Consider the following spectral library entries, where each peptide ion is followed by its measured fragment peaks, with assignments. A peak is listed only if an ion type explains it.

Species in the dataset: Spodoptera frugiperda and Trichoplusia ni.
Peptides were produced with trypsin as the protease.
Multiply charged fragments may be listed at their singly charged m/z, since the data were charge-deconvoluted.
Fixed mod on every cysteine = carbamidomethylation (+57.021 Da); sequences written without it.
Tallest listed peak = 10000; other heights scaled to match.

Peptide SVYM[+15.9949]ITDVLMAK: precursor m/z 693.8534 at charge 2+
mz: 129.102 I: 1652 assignment: y1-H2O
mz: 130.086 I: 1069 assignment: y1-NH3
mz: 136.076 I: 10000 assignment: imm(Y)
mz: 147.113 I: 2383 assignment: y1
mz: 159.113 I: 8716 assignment: a2
mz: 185.165 I: 450 assignment: int. VL-CO
mz: 187.108 I: 2964 assignment: b2
mz: 187.144 I: 1515 assignment: int. IT-CO
mz: 200.140 I: 521 assignment: y2-H2O
mz: 201.123 I: 475 assignment: y2-NH3
mz: 213.160 I: 436 assignment: int. VL
mz: 215.139 I: 698 assignment: int. IT
mz: 218.150 I: 2413 assignment: y2
mz: 311.106 I: 3901 assignment: int. YM[+15.9949]
mz: 316.150 I: 933 assignment: int. TDV
mz: 328.187 I: 427 assignment: int. DVL
mz: 330.166 I: 557 assignment: int. ITD
mz: 349.190 I: 2373 assignment: y3
mz: 350.169 I: 1925 assignment: b3
mz: 424.189 I: 546 assignment: int. YM[+15.9949]I
mz: 429.235 I: 1591 assignment: int. ITDV
mz: 462.275 I: 1879 assignment: y4
mz: 497.206 I: 685 assignment: b4
mz: 561.344 I: 1350 assignment: y5
mz: 676.373 I: 1201 assignment: y6
mz: 777.418 I: 3833 assignment: y7
mz: 890.502 I: 4319 assignment: y8
mz: 973.535 I: 2267 assignment: y9-CH4SO
mz: 1037.536 I: 789 assignment: y9
mz: 1136.600 I: 2020 assignment: y10-CH4SO
Posterior probability: 99%

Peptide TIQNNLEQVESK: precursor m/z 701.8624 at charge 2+
mz: 129.102 I: 1993 assignment: y1-H2O
mz: 130.086 I: 865 assignment: y1-NH3
mz: 147.113 I: 1861 assignment: y1
mz: 187.144 I: 10000 assignment: a2
mz: 200.139 I: 828 assignment: int. NL-CO
mz: 215.139 I: 1596 assignment: b2
mz: 216.134 I: 461 assignment: y2-H2O
mz: 228.134 I: 602 assignment: int. NL
mz: 234.145 I: 2471 assignment: y2
mz: 243.109 I: 766 assignment: int. QN
mz: 258.108 I: 556 assignment: int. EQ
mz: 345.177 I: 1534 assignment: y3-H2O
mz: 357.175 I: 402 assignment: int. NLE
mz: 363.187 I: 1180 assignment: y3
mz: 462.256 I: 1135 assignment: y4
mz: 572.305 I: 408 assignment: y5-H2O
mz: 573.293 I: 832 assignment: y5-NH3
mz: 590.315 I: 1086 assignment: y5
mz: 719.357 I: 1937 assignment: y6
mz: 832.441 I: 953 assignment: y7
mz: 946.486 I: 695 assignment: y8
mz: 1060.527 I: 1213 assignment: y9
mz: 1170.573 I: 1307 assignment: y10-H2O
mz: 1171.562 I: 799 assignment: y10-NH3
mz: 1188.584 I: 554 assignment: y10
Posterior probability: 99%

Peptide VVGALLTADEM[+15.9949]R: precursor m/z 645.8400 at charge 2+
mz: 158.092 I: 726 assignment: y1-NH3
mz: 171.149 I: 10000 assignment: a2
mz: 175.119 I: 4568 assignment: y1
mz: 199.144 I: 3772 assignment: b2
mz: 228.134 I: 2546 assignment: int. VGA
mz: 242.150 I: 2783 assignment: int. GAL
mz: 256.166 I: 5039 assignment: b3
mz: 258.157 I: 1305 assignment: y2-CH4SO
mz: 299.208 I: 1831 assignment: a4
mz: 322.155 I: 894 assignment: y2
mz: 327.203 I: 2681 assignment: b4
mz: 341.218 I: 2766 assignment: int. VGAL
mz: 355.234 I: 826 assignment: int. GALL
mz: 387.198 I: 1946 assignment: y3-CH4SO
mz: 451.197 I: 1178 assignment: y3
mz: 573.265 I: 1692 assignment: y5-CH4SO
mz: 637.256 I: 1388 assignment: y5
mz: 674.310 I: 5444 assignment: y6-CH4SO
mz: 738.308 I: 3679 assignment: y6
mz: 787.394 I: 5464 assignment: y7-CH4SO
mz: 851.391 I: 2764 assignment: y7
mz: 900.478 I: 3459 assignment: y8-CH4SO
mz: 964.478 I: 1213 assignment: y8
mz: 971.516 I: 748 assignment: y9-CH4SO
mz: 1028.537 I: 7598 assignment: y10-CH4SO
mz: 1092.535 I: 1893 assignment: y10
Posterior probability: 99%

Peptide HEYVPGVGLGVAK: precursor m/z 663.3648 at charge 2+
mz: 110.072 I: 10000 assignment: imm(H)
mz: 129.102 I: 1779 assignment: y1-H2O
mz: 130.086 I: 1130 assignment: y1-NH3
mz: 136.076 I: 392 assignment: imm(Y)
mz: 147.113 I: 1735 assignment: y1
mz: 200.139 I: 370 assignment: y2-H2O
mz: 218.150 I: 1525 assignment: y2
mz: 228.134 I: 339 assignment: int. GLG
mz: 239.114 I: 2091 assignment: a2
mz: 249.098 I: 1395 assignment: b2-H2O
mz: 254.150 I: 499 assignment: int. VPG
mz: 267.109 I: 5063 assignment: b2
mz: 293.113 I: 356 assignment: int. EY
mz: 311.171 I: 456 assignment: int. PGVG
mz: 374.240 I: 1080 assignment: y4
mz: 412.161 I: 2688 assignment: b3-H2O
mz: 424.257 I: 564 assignment: int. PGVGL
mz: 430.172 I: 2346 assignment: b3
mz: 481.278 I: 623 assignment: int. PGVGLG
mz: 487.325 I: 285 assignment: y5
mz: 501.247 I: 610 assignment: a4
mz: 529.241 I: 1528 assignment: b4
mz: 544.346 I: 1035 assignment: y6
mz: 683.315 I: 331 assignment: b6
mz: 700.438 I: 333 assignment: y8
mz: 782.382 I: 294 assignment: b7
mz: 797.487 I: 5234 assignment: y9
mz: 839.403 I: 1076 assignment: b8
mz: 896.557 I: 545 assignment: y10
mz: 1009.509 I: 640 assignment: b10
mz: 1059.620 I: 787 assignment: y11
mz: 1325.714 I: 842 assignment: prec
Posterior probability: 99%